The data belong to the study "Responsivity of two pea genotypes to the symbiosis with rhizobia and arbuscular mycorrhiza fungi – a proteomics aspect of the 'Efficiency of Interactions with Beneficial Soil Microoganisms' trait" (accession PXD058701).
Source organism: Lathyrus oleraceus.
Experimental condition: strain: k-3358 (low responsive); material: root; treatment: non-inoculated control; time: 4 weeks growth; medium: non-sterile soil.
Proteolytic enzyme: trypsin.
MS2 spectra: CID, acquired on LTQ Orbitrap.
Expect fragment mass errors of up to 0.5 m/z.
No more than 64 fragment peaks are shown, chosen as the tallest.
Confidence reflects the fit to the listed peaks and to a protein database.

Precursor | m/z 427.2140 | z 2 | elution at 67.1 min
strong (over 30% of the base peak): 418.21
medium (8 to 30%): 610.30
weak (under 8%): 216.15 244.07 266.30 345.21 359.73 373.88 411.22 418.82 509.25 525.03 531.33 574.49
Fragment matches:
509.25,y4
610.30,y5 +T
244.07,b2 +GW
216.15,a2
418.21,prec-H2O^2+
Proposed peptide: GWTFNTK
Reliability: 90%
Alternatives: none close
Modifications: none; Chemical formula: C40H56N10O11; Intensity explained: 84%; Bonds covered: 2 of 6; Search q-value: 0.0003; Taxon: Pisum sativum; Neutral mass: 852.413 Da; Order not shown by the fragments: G1-W2, F4-K7